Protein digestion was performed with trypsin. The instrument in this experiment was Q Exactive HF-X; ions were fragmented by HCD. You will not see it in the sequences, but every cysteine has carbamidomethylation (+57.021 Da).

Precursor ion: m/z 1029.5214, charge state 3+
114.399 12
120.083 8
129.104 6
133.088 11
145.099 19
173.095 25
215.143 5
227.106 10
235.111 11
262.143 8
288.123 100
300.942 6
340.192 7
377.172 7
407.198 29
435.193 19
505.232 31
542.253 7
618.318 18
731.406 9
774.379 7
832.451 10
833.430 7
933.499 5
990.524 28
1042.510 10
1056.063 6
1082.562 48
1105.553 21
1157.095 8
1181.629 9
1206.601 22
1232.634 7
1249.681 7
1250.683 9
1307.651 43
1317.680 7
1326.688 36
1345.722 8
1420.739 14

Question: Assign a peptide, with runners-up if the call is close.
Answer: {"TADFPELSDYKGQTLITTDGTTLLGADDK": "99%"}

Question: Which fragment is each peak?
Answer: 288.123 -> b3+, 1307.651 -> y13+, 1326.688 -> y25++, 505.232 -> y5+, 407.198 -> a4+, 990.524 -> y10+, 173.095 -> b2+, 1206.601 -> y12+, 1105.553 -> y11+, 145.099 -> a2+, 435.193 -> b4+, 618.318 -> y6+, 1420.739 -> y14+, 227.106 -> int. PE, 832.451 -> y8+, 731.406 -> y7+, 1157.095 -> y22++, 262.143 -> y2+, 120.083 -> imm. F, 377.172 -> y3+, 542.253 -> int. PELSD, 340.192 -> int. PEL, 774.379 -> b7+, 1317.680 -> y25-H2O++, 1056.063 -> y20++, 129.104 -> y1-H2O+, 933.499 -> y9+, 215.143 -> int. TL

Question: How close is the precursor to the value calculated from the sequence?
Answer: The deviation from the calculated m/z of 1029.5066 is +14.4 ppm.

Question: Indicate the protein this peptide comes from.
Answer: Peptidase T (pepT, A0A1D2LGF3, Brochothrix thermosphacta), residues 114 to 142.

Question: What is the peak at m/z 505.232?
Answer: m/z 505.232 is labelled y5+, which refers to the last 5 residues (GADDK), charge 1+.